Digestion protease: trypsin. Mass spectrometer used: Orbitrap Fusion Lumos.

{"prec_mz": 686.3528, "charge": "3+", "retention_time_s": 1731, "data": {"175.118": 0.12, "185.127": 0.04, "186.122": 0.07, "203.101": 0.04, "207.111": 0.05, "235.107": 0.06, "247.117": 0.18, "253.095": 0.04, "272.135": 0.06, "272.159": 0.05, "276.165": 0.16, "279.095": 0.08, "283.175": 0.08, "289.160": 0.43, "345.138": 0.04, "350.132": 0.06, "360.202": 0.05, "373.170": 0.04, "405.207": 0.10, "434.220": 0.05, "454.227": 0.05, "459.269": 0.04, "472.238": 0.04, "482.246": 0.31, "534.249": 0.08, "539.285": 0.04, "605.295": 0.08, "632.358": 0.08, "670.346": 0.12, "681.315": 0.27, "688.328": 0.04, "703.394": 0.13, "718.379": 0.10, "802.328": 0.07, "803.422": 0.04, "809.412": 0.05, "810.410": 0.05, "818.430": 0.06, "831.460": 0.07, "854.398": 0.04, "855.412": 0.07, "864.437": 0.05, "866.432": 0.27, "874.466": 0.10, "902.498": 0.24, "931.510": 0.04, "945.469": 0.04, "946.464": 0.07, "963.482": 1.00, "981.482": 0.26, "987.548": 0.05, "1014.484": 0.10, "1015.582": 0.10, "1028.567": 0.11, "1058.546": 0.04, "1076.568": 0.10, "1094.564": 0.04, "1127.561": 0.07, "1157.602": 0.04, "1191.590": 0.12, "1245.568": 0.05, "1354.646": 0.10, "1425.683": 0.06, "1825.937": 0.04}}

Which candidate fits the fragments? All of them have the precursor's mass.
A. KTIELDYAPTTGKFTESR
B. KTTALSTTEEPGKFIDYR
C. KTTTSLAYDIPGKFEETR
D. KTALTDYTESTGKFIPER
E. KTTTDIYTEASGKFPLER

C, KTTTSLAYDIPGKFEETR. Counting the matched b and y ions gives 1 for A, 3 for B, 17 for C, 1 for D and 1 for E.

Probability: 99%
Fragment annotation: y8 (963.482), y8^2 (482.246), y7 (866.432), y5 (681.315), b9 (981.482), y2 (276.165), b7 (703.394), y1 (175.118), y10 (1191.590), y11 (1354.646), y9 (1076.568), y3 (405.207), internal PGK (283.175), b6 (632.358), y4 (534.249), internal YD (279.095), internal GK (186.122), y15-NH3^2 (855.412), y8-NH3 (946.464), internal AYD (350.132), y12 (1425.683), internal AY (235.107), internal SLA (272.159), y6+i (810.410), y6 (809.412), internal AY-CO (207.111), y8-H2O (945.469), internal LA (185.127), internal PGKFEE (688.328), internal TT (203.101), b10 (1094.564), y9-H2O (1058.546)